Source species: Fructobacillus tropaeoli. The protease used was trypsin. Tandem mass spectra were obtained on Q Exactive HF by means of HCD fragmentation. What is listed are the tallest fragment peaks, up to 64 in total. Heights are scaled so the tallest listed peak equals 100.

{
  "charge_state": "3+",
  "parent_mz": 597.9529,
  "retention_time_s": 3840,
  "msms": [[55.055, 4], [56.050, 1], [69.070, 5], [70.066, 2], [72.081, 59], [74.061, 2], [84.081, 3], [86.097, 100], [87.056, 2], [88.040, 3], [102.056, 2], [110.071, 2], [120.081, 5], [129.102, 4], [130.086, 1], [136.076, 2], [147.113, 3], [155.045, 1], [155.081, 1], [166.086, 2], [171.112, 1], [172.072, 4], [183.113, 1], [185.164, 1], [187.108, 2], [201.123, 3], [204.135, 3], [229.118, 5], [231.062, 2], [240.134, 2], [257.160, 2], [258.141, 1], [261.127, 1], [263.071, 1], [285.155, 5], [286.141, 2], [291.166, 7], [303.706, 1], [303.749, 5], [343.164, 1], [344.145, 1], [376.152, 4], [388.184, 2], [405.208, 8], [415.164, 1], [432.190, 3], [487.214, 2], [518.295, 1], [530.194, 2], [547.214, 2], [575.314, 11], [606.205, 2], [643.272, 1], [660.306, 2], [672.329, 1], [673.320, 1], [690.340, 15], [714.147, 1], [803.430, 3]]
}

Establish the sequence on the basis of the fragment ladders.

Precursor m/z = 597.9529, charge = 3+, neutral mass = 1790.837 Da.

y series, C-terminal end first, starting from the mass of water plus a proton (19.018):
y1 147.113: +128.095 = K
y2 204.135: +57.022 = G
y3 291.166: +87.031 = S
y4 405.208: +114.042 = N
y5 518.295: +113.087 = L/I
y6 575.314: +57.019 = G
y7 690.340: +115.026 = D
y8 803.430: +113.090 = L/I
The gap from the last y ion to the whole peptide (MH+) is 988.41, which corresponds to a gap, not read here

b series read N-terminus first; origin at a proton (1.007):
b2 172.072: +171.065 = possibly G + N
b3 285.155: +113.083 = L/I
b4 432.190: +147.035 = M(+15.99)
b5 547.214: +115.024 = D
b6 660.306: +113.092 = L/I

Across the two ladders, b 660.306 to the complement of y 803.430: 329.12 = a gap, not read here

Together the steps give <gap 171.065>LM[Oxidation]DL<gap 329.12>LDGLNSGK, with each open stretch written as its mass. Read L as L or I.

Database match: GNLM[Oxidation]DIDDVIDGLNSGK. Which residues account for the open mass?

171.065: GN, 171.064 by calculation
329.12: DDV, 329.122 by calculation
Calculated mass 1790.836 Da; observed 1790.837 Da.

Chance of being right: 99%
Assignments: 147.113 y1; 74.061 y1²⁺; 204.135 y2; 291.166 y3; 405.208 y4; 518.295 y5; 575.314 y6; 690.340 y7; 803.430 y8; 172.072 b2; 285.155 b3; 432.190 b4; 547.214 b5; 660.306 b6; 129.102 y1-H2O; 130.086 y1-NH3; 187.108 y2-NH3; 388.184 y4-NH3; 672.329 y7-H2O; 673.320 y7-NH3; 155.045 b2-NH3; 415.164 b4-NH3; 530.194 b5-NH3; 643.272 b6-NH3; 257.160 a3; 171.112 internal-GL; 201.123 internal-DI-CO; 229.118 internal-DI; 231.062 internal-DD; 261.127 internal-LM[Oxidation]; 263.071 internal-M[Oxidation]D; 286.141 internal-IDG; 344.145 internal-DID; 376.152 internal-LM[Oxidation]D; 72.081 immonium V; 84.081 immonium K-NH3; 86.097 immonium L/I; 87.056 immonium N; 88.040 immonium D